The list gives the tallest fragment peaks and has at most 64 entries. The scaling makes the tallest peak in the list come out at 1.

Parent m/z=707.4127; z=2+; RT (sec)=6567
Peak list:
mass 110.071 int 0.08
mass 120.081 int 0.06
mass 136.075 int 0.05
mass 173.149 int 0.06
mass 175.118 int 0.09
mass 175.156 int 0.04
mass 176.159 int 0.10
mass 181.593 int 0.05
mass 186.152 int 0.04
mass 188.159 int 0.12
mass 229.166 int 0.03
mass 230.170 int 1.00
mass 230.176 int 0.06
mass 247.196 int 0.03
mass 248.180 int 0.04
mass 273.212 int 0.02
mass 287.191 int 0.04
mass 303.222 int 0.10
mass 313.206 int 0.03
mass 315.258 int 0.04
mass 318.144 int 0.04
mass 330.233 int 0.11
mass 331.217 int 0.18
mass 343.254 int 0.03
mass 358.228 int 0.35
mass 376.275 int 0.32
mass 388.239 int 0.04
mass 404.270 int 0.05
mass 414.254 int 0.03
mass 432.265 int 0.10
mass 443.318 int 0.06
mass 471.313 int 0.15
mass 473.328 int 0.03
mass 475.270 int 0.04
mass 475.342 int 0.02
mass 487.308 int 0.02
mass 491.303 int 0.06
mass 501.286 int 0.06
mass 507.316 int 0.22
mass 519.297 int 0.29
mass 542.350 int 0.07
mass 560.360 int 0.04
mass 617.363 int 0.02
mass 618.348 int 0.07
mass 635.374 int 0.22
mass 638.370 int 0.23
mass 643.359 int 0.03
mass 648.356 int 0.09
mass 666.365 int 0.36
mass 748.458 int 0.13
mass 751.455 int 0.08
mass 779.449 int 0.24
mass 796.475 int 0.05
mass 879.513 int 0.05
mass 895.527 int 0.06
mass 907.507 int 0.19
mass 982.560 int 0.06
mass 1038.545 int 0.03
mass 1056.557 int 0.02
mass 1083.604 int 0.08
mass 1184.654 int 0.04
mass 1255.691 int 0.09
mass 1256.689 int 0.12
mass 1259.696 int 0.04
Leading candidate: (tmt)-TTSFIQMK(tmt)
Chance of being right: 99%
Lower-ranked matches: none in contention
Modified residues: a TMT 6/10/11-plex tag on the N-terminus and a TMT 6/10/11-plex tag on K8
Molecular formula: C58[13C]8H110N12[15N]2O17S
Error: +0.4 ppm
Intensity explained: 65%
Cleavages seen: 7 of 7
Order taken from the database: none
Matched peaks:
| m/z | ion |
|---|---|
| 120.081 | immonium F |
| 230.170 | tag ion |
| 303.222 | a_1 |
| 331.217 | b_1 |
| 376.275 | y_1 |
| 404.270 | a_2 |
| 414.254 | b_2-H2O |
| 432.265 | b_2 |
| 491.303 | a_3 |
| 501.286 | b_3-H2O |
| 507.316 | y_2 |
| 519.297 | b_3 |
| 617.363 | y_3-H2O |
| 618.348 | y_3-NH3 |
| 635.374 | y_3 |
| 638.370 | a_4 |
| 648.356 | b_4-H2O |
| 666.365 | b_4 |
| 748.458 | y_4 |
| 751.455 | a_5 |
| 779.449 | b_5 |
| 879.513 | a_6 |
| 895.527 | y_5 |
| 907.507 | b_6 |
| 982.560 | y_6 |
| 1038.545 | b_7 |
| 1083.604 | y_7 |

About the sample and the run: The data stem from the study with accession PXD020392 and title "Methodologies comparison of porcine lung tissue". The material is from Sus scrofa domesticus. The study compares lung proteomes of control pigs and pigs that breathed hydrogen sulfide, using this as a test case for MS2, SPS-MS3 and real-time-search MS3 acquisition of TMT-labelled peptides. All conditions are pooled in one TMT 11-plex, so each run holds a mix of control and H2S samples and differs only in acquisition method. Recorded for this sample: material: lung tissue; tmt mix: control and hydrogen sulfide inhalation lung samples; fraction: fraction 4. Digested with trypsin. Instrument: Orbitrap Fusion Lumos (fragmentation by HCD).